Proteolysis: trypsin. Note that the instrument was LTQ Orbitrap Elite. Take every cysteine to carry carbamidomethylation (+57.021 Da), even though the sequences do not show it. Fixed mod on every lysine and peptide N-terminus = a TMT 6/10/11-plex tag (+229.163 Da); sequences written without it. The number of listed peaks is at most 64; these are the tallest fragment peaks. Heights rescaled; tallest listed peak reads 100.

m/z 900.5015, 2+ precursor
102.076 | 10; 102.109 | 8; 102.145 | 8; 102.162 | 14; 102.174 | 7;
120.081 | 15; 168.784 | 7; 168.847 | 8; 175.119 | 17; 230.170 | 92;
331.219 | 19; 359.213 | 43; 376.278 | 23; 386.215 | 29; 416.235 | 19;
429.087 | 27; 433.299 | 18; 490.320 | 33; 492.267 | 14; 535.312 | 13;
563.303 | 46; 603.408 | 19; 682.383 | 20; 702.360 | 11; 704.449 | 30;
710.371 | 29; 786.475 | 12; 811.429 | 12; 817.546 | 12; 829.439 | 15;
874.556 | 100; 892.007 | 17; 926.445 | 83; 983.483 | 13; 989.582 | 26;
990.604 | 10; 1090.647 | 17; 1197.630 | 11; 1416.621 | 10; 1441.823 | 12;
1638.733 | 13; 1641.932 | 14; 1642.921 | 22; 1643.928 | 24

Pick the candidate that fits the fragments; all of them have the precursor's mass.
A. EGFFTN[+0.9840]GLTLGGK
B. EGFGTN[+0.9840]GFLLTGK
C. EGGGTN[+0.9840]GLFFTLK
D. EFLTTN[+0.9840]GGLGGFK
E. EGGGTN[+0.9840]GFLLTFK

Answer: A, EGFFTN[+0.9840]GLTLGGK. A count of matched b and y ions gives 16 for A, 5 for B, 3 for C, 2 for D and 3 for E.

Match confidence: 0.99
Assignments: Imm-F (120.081); cleaved tag (230.170); a1 (331.219); b1 (359.213); y1 (376.278); b2 (416.235); y2 (433.299); y3 (490.320); a3 (535.312); b3 (563.303); y4 (603.408); a4 (682.383); y5 (704.449); b4 (710.371); b5 (811.429); y6 (817.546); y7 (874.556); b6 (926.445); b7 (983.483); y8 (989.582); y9 (1090.647)